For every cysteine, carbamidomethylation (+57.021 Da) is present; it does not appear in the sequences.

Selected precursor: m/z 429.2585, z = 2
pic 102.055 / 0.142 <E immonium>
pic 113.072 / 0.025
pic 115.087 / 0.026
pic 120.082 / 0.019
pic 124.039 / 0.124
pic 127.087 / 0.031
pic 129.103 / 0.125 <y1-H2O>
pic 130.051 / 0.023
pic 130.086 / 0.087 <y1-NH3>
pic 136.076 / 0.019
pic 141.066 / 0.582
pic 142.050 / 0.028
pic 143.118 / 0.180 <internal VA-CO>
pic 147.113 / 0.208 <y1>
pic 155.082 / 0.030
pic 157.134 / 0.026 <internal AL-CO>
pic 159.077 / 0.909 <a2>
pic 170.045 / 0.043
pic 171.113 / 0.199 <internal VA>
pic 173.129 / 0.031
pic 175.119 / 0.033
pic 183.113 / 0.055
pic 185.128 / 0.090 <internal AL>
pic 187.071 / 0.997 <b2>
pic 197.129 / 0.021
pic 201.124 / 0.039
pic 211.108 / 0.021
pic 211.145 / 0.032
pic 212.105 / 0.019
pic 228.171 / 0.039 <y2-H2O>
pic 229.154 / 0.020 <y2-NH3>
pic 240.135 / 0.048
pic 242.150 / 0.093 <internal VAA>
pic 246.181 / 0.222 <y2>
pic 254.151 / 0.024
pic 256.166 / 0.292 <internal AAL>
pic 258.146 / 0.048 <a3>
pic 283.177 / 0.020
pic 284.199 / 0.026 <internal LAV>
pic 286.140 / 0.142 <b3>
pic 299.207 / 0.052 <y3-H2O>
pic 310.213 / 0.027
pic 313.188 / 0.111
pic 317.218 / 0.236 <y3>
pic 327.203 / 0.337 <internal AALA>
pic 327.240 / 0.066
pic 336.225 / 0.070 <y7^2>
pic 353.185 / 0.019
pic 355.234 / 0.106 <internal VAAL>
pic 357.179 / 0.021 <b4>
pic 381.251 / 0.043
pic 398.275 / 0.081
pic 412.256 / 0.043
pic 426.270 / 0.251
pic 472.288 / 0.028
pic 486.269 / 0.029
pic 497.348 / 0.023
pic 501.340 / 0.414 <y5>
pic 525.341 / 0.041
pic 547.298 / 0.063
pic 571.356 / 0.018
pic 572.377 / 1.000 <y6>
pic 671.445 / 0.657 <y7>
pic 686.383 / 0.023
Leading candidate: GEVAALAVK, probability 0.99
Monoisotopic mass: 856.5018 Da
Share of listed intensity explained: 76%
Bond coverage: 6 of 8
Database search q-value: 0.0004
Protein: ATP synthase subunit b (atpF, Q2STE5)
Position in protein: 122-130
Organism: Burkholderia thailandensis
Order not fixed by the main ion series: G1-E2, A5-L6

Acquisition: Species listed for the study: Homo sapiens and Burkholderia thailandensis. Conditions of this sample: extract: total lysate (input); fraction: gel band 10. The peptides come from proteins digested with trypsin. Instrument = Q Exactive.